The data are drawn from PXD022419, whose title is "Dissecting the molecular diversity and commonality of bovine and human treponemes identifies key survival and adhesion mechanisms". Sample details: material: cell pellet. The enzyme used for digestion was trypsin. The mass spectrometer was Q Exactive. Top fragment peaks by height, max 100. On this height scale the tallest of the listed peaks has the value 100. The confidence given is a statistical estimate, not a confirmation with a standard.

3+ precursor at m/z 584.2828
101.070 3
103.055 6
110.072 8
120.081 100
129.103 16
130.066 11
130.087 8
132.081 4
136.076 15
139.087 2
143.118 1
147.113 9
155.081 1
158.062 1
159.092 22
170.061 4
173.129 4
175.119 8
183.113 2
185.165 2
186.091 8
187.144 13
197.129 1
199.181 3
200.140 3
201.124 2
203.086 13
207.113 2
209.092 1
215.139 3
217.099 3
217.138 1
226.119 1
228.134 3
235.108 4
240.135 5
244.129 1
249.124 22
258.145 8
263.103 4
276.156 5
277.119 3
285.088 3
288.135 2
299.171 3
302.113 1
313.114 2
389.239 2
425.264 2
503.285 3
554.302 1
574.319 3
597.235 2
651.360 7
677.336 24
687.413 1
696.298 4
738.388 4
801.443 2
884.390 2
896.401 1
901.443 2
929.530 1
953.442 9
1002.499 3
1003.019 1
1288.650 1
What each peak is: 120.08 (immonium F); 129.10 (y1-H2O); 130.07 (y2-NH3++); 130.09 (y1-NH3); 147.11 (y1); 159.09 (immonium W); 200.14 (int. NL-CO); 228.13 (int. NL); 244.13 (int. DK); 249.12 (a2); 258.15 (y2-H2O); 276.16 (y2); 277.12 (b2); 299.17 (int. NLA); 302.11 (int. WD); 389.24 (y3); 503.29 (y4); 574.32 (y5); 687.41 (y6); 801.44 (y7); 929.53 (y8); 1288.65 (y11)
Proposed sequence: FEWDEDKNLANIEK (confidence 0.99)
Chemical formula: C78H115N19O27; Calculated monoisotopic mass: 1749.8210 Da; Mass error: +3.2 ppm; Matched intensity: 54%; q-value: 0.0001; From protein: BrnT family toxin (HMPREF9195_00507, A0AA87NVU7); Protein positions: 12-25; Order not fixed by the main ion series: F1-E2, D4-D6
Probable second peptide in the scan: M[+15.9949]MIDGWTYSPEHLR/3 at m/z 584.60, with 175.12 (y1); 425.26 (y3); 554.30 (y4); 651.36 (y5); 738.39 (y6); 1002.50 (y8)